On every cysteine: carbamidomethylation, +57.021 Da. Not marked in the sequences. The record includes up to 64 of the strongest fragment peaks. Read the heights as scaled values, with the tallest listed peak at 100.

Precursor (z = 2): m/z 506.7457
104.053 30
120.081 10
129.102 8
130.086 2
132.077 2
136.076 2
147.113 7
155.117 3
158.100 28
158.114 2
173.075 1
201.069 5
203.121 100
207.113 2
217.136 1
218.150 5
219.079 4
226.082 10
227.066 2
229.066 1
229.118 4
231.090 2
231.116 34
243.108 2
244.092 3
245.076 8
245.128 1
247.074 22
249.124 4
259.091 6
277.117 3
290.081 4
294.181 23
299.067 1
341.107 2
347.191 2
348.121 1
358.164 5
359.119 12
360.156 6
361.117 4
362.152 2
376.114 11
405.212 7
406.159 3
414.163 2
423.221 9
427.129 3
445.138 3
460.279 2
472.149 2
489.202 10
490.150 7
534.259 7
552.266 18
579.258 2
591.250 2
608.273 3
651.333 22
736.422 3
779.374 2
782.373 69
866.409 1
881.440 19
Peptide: MVMVEEFK [99%]
Modified residues: none
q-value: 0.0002
Neutral mass: 1011.477 Da
Fragment ions:
104.053	imm. M
120.081	imm. F
129.102	y1-H2O
130.086	y1-NH3
147.113	y1
203.121	a2
229.118	VE internal
231.116	b2
249.124	EF-CO internal
259.091	EE internal
277.117	EF internal
294.181	y2
360.156	MVE internal
362.152	b3
405.212	y3-H2O
406.159	EEF internal
423.221	y3
489.202	MVEE internal
534.259	y4-H2O
552.266	y4
651.333	y5
782.373	y6
881.440	y7

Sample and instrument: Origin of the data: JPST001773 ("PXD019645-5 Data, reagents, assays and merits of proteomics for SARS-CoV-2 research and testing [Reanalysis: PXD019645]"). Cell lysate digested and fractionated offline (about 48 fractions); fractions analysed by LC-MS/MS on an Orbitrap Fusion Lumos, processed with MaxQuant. Enzyme used for proteolysis: trypsin. The instrument used was Orbitrap Fusion Lumos.